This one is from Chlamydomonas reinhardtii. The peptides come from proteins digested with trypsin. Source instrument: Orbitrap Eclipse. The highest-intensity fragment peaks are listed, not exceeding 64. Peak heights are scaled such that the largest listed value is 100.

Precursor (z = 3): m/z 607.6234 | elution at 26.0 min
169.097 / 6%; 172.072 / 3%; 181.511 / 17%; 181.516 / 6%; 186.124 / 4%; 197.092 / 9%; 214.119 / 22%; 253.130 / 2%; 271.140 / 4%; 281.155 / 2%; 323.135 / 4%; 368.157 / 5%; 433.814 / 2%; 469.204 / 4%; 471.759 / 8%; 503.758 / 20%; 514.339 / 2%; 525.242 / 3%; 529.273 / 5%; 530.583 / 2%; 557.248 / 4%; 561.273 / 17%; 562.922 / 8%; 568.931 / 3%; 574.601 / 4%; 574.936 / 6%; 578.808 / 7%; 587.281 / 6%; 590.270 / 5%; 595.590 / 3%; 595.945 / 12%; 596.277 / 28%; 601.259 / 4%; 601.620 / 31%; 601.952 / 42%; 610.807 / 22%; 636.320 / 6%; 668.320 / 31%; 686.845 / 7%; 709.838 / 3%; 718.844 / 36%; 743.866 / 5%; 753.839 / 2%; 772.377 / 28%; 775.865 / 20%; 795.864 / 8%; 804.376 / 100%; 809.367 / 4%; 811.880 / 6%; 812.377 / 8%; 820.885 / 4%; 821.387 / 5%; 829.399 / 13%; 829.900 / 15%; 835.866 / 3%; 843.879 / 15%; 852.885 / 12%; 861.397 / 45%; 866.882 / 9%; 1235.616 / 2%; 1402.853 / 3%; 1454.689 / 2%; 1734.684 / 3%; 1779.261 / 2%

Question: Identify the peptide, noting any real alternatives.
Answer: VNGNTDVDTQREM[+15.9949]LGR (very high, 99%)

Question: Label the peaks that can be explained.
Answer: 172.07 [internal NG], 186.12 [a2], 197.09 [b2-NH3], 214.12 [b2], 253.13 [b3-H2O], 271.14 [b3], 368.16 [b4-NH3], 469.20 [b5-NH3], 471.76 [y8-CH4SO++], 503.76 [y8++], 529.27 [y9-CH4SO++], 561.27 [y9++], 574.60 [y15+++], 574.94 [y15+++ isotope], 578.81 [y10-CH4SO++], 601.26 [b6], 601.62 [prec-H2O+++], 601.95 [prec-NH3+++], 610.81 [y10++], 636.32 [y11-CH4SO++], 668.32 [y11++], 686.85 [y12-CH4SO++], 709.84 [y12-H2O++], 718.84 [y12++], 743.87 [y13-CH4SO++], 772.38 [y14-CH4SO++], 775.87 [y13++], 795.86 [y14-NH3++], 804.38 [y14++], 829.40 [y15-CH4SO++], 829.90 [y15-CH4SO++ isotope], 852.89 [y15-NH3++], 861.40 [y15++]